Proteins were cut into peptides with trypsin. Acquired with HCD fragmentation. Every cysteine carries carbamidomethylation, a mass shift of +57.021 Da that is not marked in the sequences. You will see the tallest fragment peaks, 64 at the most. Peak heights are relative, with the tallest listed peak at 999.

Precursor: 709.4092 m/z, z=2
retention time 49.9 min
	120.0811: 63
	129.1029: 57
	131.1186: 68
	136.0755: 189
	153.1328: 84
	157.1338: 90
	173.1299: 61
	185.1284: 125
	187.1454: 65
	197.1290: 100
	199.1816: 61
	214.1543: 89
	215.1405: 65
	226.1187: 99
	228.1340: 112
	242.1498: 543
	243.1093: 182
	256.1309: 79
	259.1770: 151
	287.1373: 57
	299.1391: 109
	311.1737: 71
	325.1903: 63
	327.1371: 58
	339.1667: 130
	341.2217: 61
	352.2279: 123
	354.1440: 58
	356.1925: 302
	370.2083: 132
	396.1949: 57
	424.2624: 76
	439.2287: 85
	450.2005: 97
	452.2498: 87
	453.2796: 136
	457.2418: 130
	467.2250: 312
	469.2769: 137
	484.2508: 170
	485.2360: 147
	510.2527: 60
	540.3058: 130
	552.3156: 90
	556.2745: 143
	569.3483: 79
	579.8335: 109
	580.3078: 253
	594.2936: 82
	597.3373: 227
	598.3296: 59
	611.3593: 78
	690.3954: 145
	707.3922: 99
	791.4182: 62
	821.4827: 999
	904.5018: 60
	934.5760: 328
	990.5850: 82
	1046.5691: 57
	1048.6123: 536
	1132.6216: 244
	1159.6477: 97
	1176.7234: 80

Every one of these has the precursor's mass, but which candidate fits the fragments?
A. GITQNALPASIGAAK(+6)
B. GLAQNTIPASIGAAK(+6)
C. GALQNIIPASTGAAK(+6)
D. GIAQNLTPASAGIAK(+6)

(C)
Matched b and y ions per candidate: 2 for A, 7 for B, 11 for C and 8 for D.

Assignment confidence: very high, 99%
Ions assigned:
* 153.1328 = y1
* 157.1338 = internal-AL-CO
* 185.1284 = internal-AL
* 214.1543 = a3
* 228.1340 = internal-NI
* 242.1498 = b3
* 243.1093 = internal-QN
* 256.1309 = internal-PAS
* 341.2217 = internal-NII
* 352.2279 = y4
* 356.1925 = internal-LQN
* 370.2083 = b4
* 453.2796 = y5
* 467.2250 = b5-NH3
* 469.2769 = internal-LQNI
* 484.2508 = b5
* 485.2360 = internal-PASTGA
* 540.3058 = y6
* 569.3483 = a6
* 579.8335 = y12-H2O++
* 580.3078 = b6-NH3
* 597.3373 = b6
* 690.3954 = y8-H2O
* 821.4827 = y9
* 934.5760 = y10
* 1048.6123 = y11
* 1159.6477 = y12-NH3